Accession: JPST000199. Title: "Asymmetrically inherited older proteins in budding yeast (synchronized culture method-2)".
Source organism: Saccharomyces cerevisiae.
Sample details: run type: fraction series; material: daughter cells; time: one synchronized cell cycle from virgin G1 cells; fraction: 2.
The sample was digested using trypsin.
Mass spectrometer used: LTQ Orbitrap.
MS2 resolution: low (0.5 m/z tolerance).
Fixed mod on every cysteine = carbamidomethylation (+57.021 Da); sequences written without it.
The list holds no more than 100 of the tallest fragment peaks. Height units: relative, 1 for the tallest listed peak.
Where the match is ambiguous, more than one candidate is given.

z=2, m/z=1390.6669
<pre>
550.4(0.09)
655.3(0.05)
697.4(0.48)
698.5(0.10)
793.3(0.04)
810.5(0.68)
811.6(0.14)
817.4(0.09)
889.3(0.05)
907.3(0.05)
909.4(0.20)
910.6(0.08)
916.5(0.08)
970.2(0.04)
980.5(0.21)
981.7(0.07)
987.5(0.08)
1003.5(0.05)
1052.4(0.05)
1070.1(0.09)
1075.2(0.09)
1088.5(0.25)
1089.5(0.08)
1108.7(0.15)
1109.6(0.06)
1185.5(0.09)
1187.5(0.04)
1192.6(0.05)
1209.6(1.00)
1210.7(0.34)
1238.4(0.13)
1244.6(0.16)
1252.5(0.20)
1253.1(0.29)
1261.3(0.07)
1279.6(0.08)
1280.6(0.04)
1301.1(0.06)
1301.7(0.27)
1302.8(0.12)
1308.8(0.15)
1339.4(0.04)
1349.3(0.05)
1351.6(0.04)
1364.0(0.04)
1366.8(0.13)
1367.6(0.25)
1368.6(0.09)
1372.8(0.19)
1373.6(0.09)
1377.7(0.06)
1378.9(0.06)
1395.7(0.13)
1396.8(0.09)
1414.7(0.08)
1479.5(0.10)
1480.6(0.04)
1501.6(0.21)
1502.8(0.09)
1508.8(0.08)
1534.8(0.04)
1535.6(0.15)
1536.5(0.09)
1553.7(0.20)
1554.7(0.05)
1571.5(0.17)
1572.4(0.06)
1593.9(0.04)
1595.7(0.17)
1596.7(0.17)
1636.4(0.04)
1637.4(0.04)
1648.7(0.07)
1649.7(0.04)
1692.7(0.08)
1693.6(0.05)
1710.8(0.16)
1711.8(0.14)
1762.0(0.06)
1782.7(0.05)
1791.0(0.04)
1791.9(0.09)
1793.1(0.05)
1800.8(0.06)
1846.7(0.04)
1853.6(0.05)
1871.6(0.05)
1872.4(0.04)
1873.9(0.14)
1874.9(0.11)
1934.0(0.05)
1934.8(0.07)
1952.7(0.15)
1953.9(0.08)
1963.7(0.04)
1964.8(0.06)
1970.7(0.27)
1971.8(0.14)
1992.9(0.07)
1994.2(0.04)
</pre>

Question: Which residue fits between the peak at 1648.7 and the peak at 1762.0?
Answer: A gap of 113.3 fits leucine or isoleucine (L/I), residue mass 113.1.

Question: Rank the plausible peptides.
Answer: EFPWISSGDLFSLGGVTAVQEMQGPK, probability 90%

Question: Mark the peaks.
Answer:
y13: 1301.7
y10: 1088.5
y15: 1501.6
y12: 1244.6
b12: 1366.8
y13 iso1: 1302.8
b13: 1479.5
y7: 817.4
y15 iso1: 1502.8
y9: 987.5
y10 iso1: 1089.5
b16: 1692.7
b11: 1279.6
y8: 916.5
y14: 1414.7
a14: 1508.8
y16: 1648.7
y17: 1762.0
b5-H2O: 655.3
y19: 1934.0
b16 iso1: 1693.6
y11: 1187.5
b13 iso1: 1480.6
b11 iso1: 1280.6
y16 iso1: 1649.7
b15: 1593.9

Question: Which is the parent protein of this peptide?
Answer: Cytochrome c peroxidase, mitochondrial (CCP1, P00431), residues 165 to 190.

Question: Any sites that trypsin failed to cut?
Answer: There are none.